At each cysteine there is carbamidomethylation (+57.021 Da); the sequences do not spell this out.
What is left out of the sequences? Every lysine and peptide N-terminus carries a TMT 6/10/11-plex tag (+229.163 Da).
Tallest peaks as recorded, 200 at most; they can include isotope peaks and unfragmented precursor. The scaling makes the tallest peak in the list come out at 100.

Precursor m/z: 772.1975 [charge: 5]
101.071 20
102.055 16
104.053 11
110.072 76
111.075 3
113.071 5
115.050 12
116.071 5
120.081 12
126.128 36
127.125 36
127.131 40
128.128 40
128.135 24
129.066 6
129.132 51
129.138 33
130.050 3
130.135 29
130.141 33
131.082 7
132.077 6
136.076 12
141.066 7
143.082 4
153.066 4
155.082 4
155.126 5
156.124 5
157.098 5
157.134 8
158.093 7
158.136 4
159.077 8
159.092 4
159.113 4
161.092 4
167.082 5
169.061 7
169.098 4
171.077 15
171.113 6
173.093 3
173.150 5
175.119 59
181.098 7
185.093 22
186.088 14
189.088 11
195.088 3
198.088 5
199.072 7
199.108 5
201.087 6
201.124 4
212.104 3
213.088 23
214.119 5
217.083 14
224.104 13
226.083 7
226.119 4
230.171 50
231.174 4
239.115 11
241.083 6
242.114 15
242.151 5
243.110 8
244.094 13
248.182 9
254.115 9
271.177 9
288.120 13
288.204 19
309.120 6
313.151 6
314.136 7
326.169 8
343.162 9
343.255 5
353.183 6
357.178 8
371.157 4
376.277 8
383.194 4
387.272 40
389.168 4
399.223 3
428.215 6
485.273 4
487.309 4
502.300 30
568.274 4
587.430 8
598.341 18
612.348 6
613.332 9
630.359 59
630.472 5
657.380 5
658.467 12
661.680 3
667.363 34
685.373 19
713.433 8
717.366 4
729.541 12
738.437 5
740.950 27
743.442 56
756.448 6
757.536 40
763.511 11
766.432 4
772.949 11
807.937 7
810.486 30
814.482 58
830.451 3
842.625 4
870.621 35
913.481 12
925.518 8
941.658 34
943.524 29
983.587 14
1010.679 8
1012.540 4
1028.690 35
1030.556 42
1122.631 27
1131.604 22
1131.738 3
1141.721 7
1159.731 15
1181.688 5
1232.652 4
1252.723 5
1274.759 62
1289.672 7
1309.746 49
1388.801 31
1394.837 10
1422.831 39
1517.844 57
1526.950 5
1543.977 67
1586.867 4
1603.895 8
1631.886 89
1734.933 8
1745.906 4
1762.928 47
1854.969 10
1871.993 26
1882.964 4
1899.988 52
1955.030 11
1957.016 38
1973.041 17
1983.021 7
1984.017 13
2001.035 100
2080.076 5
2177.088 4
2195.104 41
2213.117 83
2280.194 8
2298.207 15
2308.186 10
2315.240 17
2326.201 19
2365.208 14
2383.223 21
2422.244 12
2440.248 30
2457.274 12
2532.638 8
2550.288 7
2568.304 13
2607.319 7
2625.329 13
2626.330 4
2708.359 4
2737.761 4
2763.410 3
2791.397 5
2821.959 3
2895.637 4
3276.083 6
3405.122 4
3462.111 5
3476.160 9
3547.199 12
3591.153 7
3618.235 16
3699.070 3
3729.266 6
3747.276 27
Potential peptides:
1. KAVLASMDNENMHTPDIGGQGTTSEAIQDVIR (confidence 99%)
Modified residues: only the fixed ones
Calculated mass: 3855.9501 Da
Matched intensity: 72%
Cleavages seen: 30 of 31
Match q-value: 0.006
Taxon: Homo sapiens
Observed mass: 3855.951 Da
Residues the ladder does not order: P15-D16
Peak assignments:
ion	m/z
b14	2001.035
b11	1631.886
b16	2213.117
Imm-H	110.072
b8	1274.759
y1	175.119
y5	630.359
y7	814.482
b10	1517.844
y6	743.442
b13	1899.988
reporter	129.132
cleaved tag	230.171
b12	1762.928
y9	1030.556
b16-H2O	2195.104
y3	387.272
reporter	128.128
reporter	127.131
b3	757.536
reporter	127.125
reporter	126.128
b6	1028.690
b4	870.621
b5	941.658
reporter	130.141
reporter	129.138
b9	1388.801
y4	502.300
b19	2440.248
reporter	130.135
y8	943.524
a13	1871.993
reporter	128.135
PD internal	213.088
y10	1131.604
PD-CO internal	185.093
b18	2383.223
Imm-Q	101.071
y2	288.204
b17	2326.201
a14	1973.041
Imm-E	102.055
a17	2298.207
TS-H2O internal	171.077
b7	1159.731
SE internal	217.083
GQ internal	186.088
b18-H2O	2365.208
b20	2568.304
NE internal	244.094
SEA internal	288.120
b21	2625.329
b14-NH3	1984.017
a3	729.541
b2	658.467
GG internal	115.050
b19-H2O	2422.244
Imm-M	104.053
HT internal	239.115
TS internal	189.088
b17-H2O	2308.186
y2-NH3	271.177
y5-NH3	613.332
QDV internal	343.162
GGQ internal	243.110
AS internal	159.077
a11	1603.895
b1	587.430
y8-H2O	925.518
b6-H2O	1010.679
a12	1734.933
IQD internal	357.178
TP-H2O internal	181.098
SE-H2O internal	199.072
y1-NH3	158.093
AS-H2O internal	141.066
b7-H2O	1141.721
AS-CO internal	131.082
b11-NH3++	807.937
b20-H2O	2550.288
b14-H2O	1983.021
y12	1289.672
b21-H2O	2607.319
NE-H2O internal	226.083
TPD internal	314.136
EA internal	201.087
AIQD internal	428.215
AV internal	171.113
y5-H2O	612.348
IQ internal	242.151
TP internal	199.108
b15-H2O	2080.076
a2	630.472
b22-H2O	2708.359
b13-NH3	1882.964
PDIGGQ internal	568.274
b12-NH3	1745.906
y11	1232.652
TS-CO internal	161.092
y9-H2O	1012.540
PDIG internal	383.194
b21 isotope	2626.330
cleaved tag isotope	231.174
TSEA internal	389.168
a4	842.625
y4-NH3	485.273
a7	1131.738
Imm-H isotope	111.075
EA-CO internal	173.093

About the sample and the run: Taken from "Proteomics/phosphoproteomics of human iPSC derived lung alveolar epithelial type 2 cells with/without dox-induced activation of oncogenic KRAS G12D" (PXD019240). Sample origin: Homo sapiens. Experimental condition: strain: iPSC line with NKX2-1 GFP and SFTPC tdTomato reporters; material: iPSC-derived alveolar epithelial type 2 cells; genotype: doxycycline-inducible KRAS G12D in AAVS1; extract: whole proteome; tmt mix: doxycycline vs vehicle. Peptides were generated by digestion with trypsin. Measured on Q Exactive HF-X. The peak lists were processed by MaxQuant, which moves fragments of known charge to their 1+ m/z.